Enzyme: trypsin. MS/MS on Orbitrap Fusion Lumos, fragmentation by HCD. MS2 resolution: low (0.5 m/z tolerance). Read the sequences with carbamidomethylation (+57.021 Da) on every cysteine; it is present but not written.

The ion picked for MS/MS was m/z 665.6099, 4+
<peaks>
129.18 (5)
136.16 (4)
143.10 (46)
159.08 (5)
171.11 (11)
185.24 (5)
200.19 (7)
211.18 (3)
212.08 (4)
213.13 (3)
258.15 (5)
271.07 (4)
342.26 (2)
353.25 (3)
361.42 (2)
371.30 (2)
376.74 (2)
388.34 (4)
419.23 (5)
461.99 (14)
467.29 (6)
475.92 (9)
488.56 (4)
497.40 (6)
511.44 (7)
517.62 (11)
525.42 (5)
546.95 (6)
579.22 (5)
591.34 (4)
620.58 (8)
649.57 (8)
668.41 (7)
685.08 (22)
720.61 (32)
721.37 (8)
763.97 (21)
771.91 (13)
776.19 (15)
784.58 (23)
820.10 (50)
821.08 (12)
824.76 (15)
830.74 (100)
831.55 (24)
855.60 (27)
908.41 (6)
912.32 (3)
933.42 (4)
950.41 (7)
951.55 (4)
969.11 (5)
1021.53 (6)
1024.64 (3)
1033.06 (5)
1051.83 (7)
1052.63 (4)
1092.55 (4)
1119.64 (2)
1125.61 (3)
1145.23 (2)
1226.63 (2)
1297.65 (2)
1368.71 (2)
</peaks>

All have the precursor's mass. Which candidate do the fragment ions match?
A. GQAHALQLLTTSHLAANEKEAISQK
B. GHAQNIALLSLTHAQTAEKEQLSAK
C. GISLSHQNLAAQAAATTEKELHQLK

The answer is C.

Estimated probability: 0.99
Peak labels:
  129.18 y1-H2O
  143.10 a2
  171.11 b2
  258.15 b3
  353.25 b4-H2O
  388.34 y3
  419.23 b8^2+
  475.92 b9^2+
  511.44 b10^2+
  517.62 y14-H2O^3+ or y14-NH3^3+
  525.42 y4
  649.57 y11^2+
  685.08 y12^2+
  720.61 y13^2+
  763.97 y21^3+
  784.58 y14^2+
  820.10 y15^2+
  830.74 y23^3+
  855.60 y16^2+
  912.32 y17^2+
  933.42 b9-NH3
  950.41 b9
  951.55 b9 isotope
  969.11 y18^2+
  1021.53 b10
  1024.64 y8
  1033.06 y19^2+
  1092.55 b11
  1125.61 y9
  1226.63 y10
  1297.65 y11
  1368.71 y12